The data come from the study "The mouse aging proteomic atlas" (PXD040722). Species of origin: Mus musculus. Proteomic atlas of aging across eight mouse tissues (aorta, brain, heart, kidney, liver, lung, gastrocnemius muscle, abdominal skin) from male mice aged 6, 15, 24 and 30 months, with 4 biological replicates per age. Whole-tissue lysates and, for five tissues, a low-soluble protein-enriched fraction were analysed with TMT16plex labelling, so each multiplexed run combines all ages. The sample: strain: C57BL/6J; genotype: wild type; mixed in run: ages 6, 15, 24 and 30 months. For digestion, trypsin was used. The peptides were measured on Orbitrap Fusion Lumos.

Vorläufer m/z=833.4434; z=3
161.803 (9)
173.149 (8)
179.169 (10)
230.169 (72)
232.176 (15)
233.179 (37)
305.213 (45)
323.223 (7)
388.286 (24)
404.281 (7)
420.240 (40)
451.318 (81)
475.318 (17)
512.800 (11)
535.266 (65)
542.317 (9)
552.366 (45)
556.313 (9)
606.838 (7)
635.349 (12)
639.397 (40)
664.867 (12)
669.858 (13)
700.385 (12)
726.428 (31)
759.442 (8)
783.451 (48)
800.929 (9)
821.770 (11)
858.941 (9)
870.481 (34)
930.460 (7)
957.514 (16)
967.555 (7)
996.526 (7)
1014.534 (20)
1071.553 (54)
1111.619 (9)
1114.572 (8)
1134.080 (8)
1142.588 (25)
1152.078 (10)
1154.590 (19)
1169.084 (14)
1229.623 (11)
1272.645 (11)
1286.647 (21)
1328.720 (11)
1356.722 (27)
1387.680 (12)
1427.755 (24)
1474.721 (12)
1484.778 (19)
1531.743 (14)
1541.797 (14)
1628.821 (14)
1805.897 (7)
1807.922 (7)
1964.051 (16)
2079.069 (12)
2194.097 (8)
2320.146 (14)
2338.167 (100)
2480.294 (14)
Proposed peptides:
  [TMTpro]-DDK[TMTpro]GSTGSAGGSSGSSTK[TMTpro] - 99%
Modified residues: a TMTpro tag on the N-terminus, a TMTpro tag on K3 and a TMTpro tag on K18 | Error: +0.2 ppm | Explained intensity: 62% | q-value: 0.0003 | Taxon: Mus musculus | Observed mass: 2497.308 Da | Residues whose order the peaks leave open: none
Peak identities: 451.318 = y1, 535.266 = b2, 1071.553 = y9, 783.451 = y5, 552.366 = y2, 305.213 = whole tag, 639.397 = y3, 420.240 = b1, 870.481 = y6, 726.428 = y4, 1356.722 = b8, 1142.588 = y10, 1427.755 = b9, 1286.647 = y12, 1014.534 = y8, 1484.778 = b10, 1964.051 = y16, 957.514 = y7, 1531.743 = y15, 1541.797 = b11, 1628.821 = b12, 669.858 = b8-H2O++, 1474.721 = y14, 635.349 = b7++, 2079.069 = y17, 1387.680 = y13, 1229.623 = y11, 1328.720 = a8, 512.800 = b4++, 556.313 = b5++, 1111.619 = b5, 606.838 = b6++, 930.460 = b15++, 996.526 = y8-H2O